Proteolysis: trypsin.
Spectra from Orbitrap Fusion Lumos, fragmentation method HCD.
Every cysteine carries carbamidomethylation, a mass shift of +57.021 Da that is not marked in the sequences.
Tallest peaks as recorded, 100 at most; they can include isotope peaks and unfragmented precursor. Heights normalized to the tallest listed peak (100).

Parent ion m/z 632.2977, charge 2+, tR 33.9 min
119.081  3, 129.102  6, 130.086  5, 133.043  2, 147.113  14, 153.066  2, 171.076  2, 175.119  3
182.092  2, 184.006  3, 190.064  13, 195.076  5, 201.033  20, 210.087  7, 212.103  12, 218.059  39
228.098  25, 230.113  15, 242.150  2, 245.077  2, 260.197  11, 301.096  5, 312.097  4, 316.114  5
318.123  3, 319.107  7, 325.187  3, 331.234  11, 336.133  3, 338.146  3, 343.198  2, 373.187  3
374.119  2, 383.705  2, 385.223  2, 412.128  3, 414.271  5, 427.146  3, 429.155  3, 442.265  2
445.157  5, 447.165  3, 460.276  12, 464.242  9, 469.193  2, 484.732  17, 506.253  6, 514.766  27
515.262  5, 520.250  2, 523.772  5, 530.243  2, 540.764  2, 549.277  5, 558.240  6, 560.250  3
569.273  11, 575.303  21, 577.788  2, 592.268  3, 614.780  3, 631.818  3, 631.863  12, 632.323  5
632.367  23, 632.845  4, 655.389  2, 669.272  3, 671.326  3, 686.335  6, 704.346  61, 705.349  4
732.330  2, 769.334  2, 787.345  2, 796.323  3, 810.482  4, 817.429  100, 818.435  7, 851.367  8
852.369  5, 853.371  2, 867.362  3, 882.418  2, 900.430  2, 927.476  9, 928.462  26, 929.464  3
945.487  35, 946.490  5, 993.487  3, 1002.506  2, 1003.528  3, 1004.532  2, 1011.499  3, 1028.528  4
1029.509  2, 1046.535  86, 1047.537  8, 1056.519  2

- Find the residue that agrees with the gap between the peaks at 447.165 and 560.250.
  The interval measures 113.085 and matches leucine or isoleucine (L/I), residue mass 113.084.

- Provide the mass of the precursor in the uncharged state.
  A neutral mass of 1262.581 Da follows from (m/z − 1.00728) × 2.

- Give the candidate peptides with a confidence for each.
  GCTQLEDEALK (confidence 99%)

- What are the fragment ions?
  y1+: 147.113
y2+: 260.197
y3+: 331.234
y4+: 460.276
y5+: 575.303
y6+: 704.346
y7+: 817.429
y8+: 945.487
y9+: 1046.535
y9++: 523.772
b2+: 218.059
b3+: 319.107
b4+: 447.165
b5+: 560.250
y1-H2O+: 129.102
y1-NH3+: 130.086
y4-H2O+: 442.265
y6-H2O+: 686.335
y8-H2O+: 927.476
y8-NH3+: 928.462
y8-H2O++: 464.242
y9-H2O+: 1028.528
y9-NH3+: 1029.509
y9-H2O++: 514.766
b3-H2O+: 301.096
b4-H2O+: 429.155
a2+: 190.064
TQ-H2O internal: 212.103
TQ internal: 230.113
QL internal: 242.150
ED internal: 245.077
DEA internal: 316.114
TQL-H2O internal: 325.187
TQL internal: 343.198
EDE internal: 374.119
EDEA internal: 445.157
C(cam) immonium: 133.043
y6+ 13C: 705.349
y7+ 13C: 818.435
y8-NH3+ 13C: 929.464
y8+ 13C: 946.490
y9+ 13C: 1047.537

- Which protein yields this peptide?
  F-box/LRR-repeat protein 20 (FBXL20, Q96IG2), residues 204 to 214; the same sequence is also encoded elsewhere (other genes: 1).

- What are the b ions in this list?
  b2, b3, b4 and b5.

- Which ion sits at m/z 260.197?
  At m/z 260.197 the ion is y2+, which denotes the last 2 residues (LK), charge 1+.